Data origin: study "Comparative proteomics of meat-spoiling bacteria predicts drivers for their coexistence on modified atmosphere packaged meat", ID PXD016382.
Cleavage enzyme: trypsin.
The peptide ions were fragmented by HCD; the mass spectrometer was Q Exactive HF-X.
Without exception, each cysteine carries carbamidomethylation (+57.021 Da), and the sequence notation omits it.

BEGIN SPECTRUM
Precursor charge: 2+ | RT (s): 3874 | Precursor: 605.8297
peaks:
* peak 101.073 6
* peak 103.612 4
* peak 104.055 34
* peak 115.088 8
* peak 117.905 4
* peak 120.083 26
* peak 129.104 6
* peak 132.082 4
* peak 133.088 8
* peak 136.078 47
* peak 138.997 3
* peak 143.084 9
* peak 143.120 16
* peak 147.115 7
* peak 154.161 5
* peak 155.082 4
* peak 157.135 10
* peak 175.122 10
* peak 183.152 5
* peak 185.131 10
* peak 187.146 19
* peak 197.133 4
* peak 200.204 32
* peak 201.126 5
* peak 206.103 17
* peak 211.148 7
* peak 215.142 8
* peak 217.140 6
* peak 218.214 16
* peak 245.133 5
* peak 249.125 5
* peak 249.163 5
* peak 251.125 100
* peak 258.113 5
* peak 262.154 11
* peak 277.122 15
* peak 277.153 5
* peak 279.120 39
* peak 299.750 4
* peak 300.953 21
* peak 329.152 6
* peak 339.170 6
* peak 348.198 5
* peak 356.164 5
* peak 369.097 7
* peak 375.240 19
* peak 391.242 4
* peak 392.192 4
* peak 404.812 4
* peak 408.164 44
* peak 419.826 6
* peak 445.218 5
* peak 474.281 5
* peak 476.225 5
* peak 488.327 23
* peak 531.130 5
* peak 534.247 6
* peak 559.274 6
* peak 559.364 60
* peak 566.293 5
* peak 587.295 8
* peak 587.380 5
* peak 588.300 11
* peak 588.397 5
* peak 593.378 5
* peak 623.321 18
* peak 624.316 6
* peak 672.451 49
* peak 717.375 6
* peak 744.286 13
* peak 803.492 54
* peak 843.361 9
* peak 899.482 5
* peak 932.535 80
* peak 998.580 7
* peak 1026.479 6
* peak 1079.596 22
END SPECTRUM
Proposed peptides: {"MFEMLAILSR": "99%"}
Modifications: none
Formula: C54H91N13O14S2
Theoretical neutral mass: 1209.6250 Da
Precursor mass error: +16.4 ppm
Intensity explained: 58%
Backbone bonds with an ion: 9 of 9
Protein: AraC family transcriptional regulator (RAK27_01735, A0AAW9JV71)
Residues: 151-160
Measured neutral mass: 1209.645 Da
Stretches of unproven order: none
Peak labels: 251.125 a2; 932.535 y8; 559.364 y5; 803.492 y7; 672.451 y6; 408.164 b3; 279.120 b2; 104.055 immonium M; 120.083 immonium F; 488.327 y4; 1079.596 y9; 375.240 y3; 277.122 int FE; 262.154 y2; 157.135 int LA-CO; 175.122 y1; 185.131 int LA; 217.140 int ML-CO; 249.125 int FE-CO; 445.218 int EMLA; 201.126 int LS; 245.133 int ML